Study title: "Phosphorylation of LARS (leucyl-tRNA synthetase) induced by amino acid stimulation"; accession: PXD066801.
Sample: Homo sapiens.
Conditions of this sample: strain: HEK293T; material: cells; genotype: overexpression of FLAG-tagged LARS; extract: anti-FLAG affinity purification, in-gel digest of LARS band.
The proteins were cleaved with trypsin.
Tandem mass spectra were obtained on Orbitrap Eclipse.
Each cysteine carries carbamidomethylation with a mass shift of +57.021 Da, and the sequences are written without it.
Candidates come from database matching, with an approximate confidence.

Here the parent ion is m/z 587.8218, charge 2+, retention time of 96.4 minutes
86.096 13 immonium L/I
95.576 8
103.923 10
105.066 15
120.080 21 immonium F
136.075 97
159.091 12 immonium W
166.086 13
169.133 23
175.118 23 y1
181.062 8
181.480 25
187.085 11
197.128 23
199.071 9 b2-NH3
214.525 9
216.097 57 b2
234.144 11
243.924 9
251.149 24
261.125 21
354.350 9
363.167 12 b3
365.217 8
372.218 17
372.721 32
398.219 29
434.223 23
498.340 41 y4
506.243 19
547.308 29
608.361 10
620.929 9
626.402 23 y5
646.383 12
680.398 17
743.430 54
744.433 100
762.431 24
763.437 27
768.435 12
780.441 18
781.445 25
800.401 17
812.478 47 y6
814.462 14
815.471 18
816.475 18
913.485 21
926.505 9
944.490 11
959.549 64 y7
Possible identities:
  SQFWQPLLR (confident)
Modifications: none
Intensity explained: 27%
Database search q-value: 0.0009
Protein: Ribosomal biogenesis protein LAS1L (LAS1L, Q9Y4W2)
Position in protein: 379-387
Observed mass: 1173.629 Da
Cleavage: one end was not made by the enzyme